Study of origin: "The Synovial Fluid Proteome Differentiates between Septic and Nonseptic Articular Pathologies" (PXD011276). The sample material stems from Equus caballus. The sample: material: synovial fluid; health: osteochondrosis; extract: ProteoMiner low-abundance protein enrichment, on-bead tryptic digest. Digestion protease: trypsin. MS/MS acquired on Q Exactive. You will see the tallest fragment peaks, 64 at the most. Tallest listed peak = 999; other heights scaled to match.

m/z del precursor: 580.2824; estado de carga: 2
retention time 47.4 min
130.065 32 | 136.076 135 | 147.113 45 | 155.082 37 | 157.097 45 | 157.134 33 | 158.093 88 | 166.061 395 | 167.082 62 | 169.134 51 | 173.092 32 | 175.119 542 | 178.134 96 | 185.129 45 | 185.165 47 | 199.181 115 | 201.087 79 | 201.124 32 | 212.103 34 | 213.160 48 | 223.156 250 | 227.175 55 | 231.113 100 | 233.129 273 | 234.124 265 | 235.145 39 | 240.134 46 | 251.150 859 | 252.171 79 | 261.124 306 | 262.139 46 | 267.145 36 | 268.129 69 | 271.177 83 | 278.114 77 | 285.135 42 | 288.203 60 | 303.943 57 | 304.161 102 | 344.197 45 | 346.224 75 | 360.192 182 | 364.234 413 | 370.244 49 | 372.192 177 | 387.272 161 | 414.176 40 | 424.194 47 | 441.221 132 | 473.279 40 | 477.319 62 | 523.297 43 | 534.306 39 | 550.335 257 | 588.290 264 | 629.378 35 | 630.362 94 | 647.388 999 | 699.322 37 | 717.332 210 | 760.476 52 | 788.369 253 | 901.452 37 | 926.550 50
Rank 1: [Gln->pyro-Glu]-QFLAEFHER (99%)
Modifications: cyclisation to pyroglutamate on the N-terminus | Formula: C54H74N14O15 | Monoisotopic mass: 1158.5458 Da | Mass error: +3.8 ppm | Share of listed intensity explained: 24% | Bonds covered: 7 of 8 | Organism: Equus caballus
Assignments:
158.09,y1-NH3
175.12,y1
231.11,a2
304.16,y2
344.20,a3
372.19,b3
414.18,internal EFH
424.19,y3-NH3
441.22,y3
588.29,y4
699.32,y5-H2O
717.33,y5
788.37,y6
901.45,y7